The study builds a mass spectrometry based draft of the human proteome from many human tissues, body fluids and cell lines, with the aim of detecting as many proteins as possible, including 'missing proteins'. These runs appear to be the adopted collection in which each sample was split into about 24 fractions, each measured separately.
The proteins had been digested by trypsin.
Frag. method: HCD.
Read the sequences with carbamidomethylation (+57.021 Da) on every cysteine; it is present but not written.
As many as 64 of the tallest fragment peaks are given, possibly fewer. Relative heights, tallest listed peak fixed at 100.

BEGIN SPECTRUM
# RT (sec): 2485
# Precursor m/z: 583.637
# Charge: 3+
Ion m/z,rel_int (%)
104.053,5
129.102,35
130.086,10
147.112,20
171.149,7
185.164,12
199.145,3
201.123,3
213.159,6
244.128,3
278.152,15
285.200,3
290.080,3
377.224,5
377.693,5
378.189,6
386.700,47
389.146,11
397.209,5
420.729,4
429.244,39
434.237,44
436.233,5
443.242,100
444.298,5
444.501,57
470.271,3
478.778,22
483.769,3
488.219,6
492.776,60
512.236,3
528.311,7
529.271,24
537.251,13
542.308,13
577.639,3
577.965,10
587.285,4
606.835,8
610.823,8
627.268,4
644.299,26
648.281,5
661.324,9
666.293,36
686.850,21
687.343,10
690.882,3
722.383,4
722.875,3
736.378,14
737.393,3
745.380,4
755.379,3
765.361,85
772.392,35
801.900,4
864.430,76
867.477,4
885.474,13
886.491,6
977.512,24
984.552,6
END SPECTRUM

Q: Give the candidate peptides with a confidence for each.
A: KREDDKLVVECVMK
Probability: 99%

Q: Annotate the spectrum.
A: 104.053 -> imm. M; 129.102 -> y1-H2O; 130.086 -> y1-NH3; 147.112 -> y1; 171.149 -> VV-CO internal; 185.164 -> LV-CO internal; 199.145 -> VV internal; 213.159 -> LV internal; 244.128 -> DK internal; 278.152 -> y2; 285.200 -> b2; 290.080 -> EC internal; 377.224 -> y3; 377.693 -> b6-H2O++; 378.189 -> b6-NH3++; 386.700 -> b6++; 389.146 -> VEC internal; 434.237 -> b7-H2O++; 443.242 -> b7++; 483.769 -> b8-H2O++; 488.219 -> VVEC internal; 492.776 -> b8++; 529.271 -> b4; 537.251 -> y4; 542.308 -> b9++; 577.639 -> prec-H2O+++; 577.965 -> prec-NH3+++; 606.835 -> b10++; 610.823 -> y10++; 627.268 -> b5-NH3; 644.299 -> b5; 648.281 -> y5-H2O; 666.293 -> y5; 686.850 -> b11++; 736.378 -> b12++; 765.361 -> y6; 772.392 -> b6; 801.900 -> b13++; 864.430 -> y7; 885.474 -> b7; 977.512 -> y8; 984.552 -> b8